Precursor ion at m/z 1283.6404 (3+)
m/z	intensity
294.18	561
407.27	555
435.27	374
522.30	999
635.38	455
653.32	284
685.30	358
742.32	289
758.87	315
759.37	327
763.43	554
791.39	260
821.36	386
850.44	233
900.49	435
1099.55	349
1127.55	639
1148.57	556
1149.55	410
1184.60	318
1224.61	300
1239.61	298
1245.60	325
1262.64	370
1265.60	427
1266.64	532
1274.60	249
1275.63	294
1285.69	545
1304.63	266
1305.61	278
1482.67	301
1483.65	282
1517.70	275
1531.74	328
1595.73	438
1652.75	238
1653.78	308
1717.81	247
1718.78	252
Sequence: DPNPM(+15.99)HIDATFNIIGPGIVLSNPDRPC(+47.98)HQIDLFK
Reliability: doubtful
Could also be: DP(+15.99)NPMHIDATFNIIGPGIVLSNPDRPC(+47.98)HQIDLFK [doubtful]; DPNP(+15.99)MHIDATFNIIGPGIVLSNPDRPC(+47.98)HQIDLFK [doubtful]
Same sequence; the site is what is uncertain.
Matched peaks for the leading candidate: 294.18 y2+; 407.27 y3+; 522.30 y4+; 635.38 y5+; 685.30 b12++; 758.87 y12++; 759.37 y12++ iso1; 763.43 y6+; 821.36 b7+; 900.49 y7+; 1127.55 y20++; 1304.63 y10+; 1482.67 b13+; 1595.73 b14+; 1652.75 b15+; 1717.81 y14+

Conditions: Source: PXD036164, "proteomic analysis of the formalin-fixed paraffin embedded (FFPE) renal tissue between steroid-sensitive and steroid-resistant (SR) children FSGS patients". Biological source: Homo sapiens. Recorded for this sample: material: kidney biopsy, formalin-fixed paraffin-embedded; clinical group: focal segmental glomerulosclerosis (children). Proteolysis was carried out with trypsin. The instrument in this experiment was Q Exactive HF; ions were fragmented by HCD.